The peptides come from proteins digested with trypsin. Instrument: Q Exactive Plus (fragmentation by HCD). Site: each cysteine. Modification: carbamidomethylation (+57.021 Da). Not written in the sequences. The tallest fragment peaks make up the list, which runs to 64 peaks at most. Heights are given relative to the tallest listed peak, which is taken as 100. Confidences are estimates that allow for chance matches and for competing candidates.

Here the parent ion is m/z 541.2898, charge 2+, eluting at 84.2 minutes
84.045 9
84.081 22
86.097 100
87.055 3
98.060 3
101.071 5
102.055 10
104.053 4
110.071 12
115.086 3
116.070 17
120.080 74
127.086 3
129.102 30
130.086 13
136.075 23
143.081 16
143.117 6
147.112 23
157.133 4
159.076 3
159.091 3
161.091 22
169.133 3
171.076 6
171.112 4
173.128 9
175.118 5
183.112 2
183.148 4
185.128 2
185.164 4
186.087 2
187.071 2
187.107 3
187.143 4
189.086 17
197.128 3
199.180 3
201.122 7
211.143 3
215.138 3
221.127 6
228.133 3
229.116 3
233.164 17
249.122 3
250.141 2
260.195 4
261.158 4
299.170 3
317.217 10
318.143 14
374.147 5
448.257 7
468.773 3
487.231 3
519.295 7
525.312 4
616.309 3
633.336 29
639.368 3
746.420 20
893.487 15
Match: STFINAMGIK
Confidence: near certain, 99%
Molecular formula: C48H80N12O14S | Error: +1.2 ppm | Share of listed intensity explained: 72% | Bonds covered: 8 of 9 | Stretches of unproven order: S1-T2
Peak assignments: 147.112 (y1); 260.195 (y2); 317.217 (y3); 448.257 (y4); 519.295 (y5); 633.336 (y6); 746.420 (y7); 893.487 (y8); 189.086 (b2); 129.102 (y1-H2O); 130.086 (y1-NH3); 171.076 (b2-H2O); 318.143 (b3-H2O); 616.309 (b6-H2O); 161.091 (a2); 143.117 (internal GI-CO); 171.112 (internal GI); 186.087 (internal NA); 221.127 (internal TF-CO); 228.133 (internal IN); 233.164 (internal FI-CO); 249.122 (internal TF); 261.158 (internal FI); 299.170 (internal INA); 374.147 (internal NAMG); 84.081 (immonium K-NH3); 86.097 (immonium L/I); 87.055 (immonium N); 104.053 (immonium M); 120.080 (immonium F)